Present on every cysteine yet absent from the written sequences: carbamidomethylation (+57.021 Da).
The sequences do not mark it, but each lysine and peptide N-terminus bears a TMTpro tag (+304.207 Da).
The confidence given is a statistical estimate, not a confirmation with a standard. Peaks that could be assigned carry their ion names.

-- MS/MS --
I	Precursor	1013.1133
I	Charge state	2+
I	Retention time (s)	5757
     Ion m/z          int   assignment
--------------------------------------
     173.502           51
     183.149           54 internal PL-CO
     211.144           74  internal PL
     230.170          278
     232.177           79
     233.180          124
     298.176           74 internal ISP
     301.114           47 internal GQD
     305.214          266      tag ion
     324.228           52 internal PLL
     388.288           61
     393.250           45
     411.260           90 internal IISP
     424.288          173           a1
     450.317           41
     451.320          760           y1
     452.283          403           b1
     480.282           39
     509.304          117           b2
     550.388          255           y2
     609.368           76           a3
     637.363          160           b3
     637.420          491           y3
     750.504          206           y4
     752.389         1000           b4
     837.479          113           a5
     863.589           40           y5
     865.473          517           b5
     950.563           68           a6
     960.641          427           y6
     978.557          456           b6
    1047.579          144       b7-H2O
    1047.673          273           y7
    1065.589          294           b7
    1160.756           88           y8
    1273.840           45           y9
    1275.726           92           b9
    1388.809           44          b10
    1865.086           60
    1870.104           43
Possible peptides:
- FGQDIISPLLSVK - 0.99
Modified residues: only the fixed ones; Chemical formula: C82[13C]14H159N17[15N]4O25; Theoretical neutral mass: 2024.2167 Da; Error: -2.3 ppm; Bond coverage: 12 of 12; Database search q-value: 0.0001; Source protein: Sec1 family domain-containing protein 1 (Scfd1, Q62991); Location: 46-58; Precursor neutral mass: 2024.212 Da

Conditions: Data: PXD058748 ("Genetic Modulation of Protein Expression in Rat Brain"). Sample from Rattus norvegicus. Experimental condition: material: whole brain. Cleaved with trypsin. The fragmentation method was HCD, and the measurements were made on Orbitrap Fusion.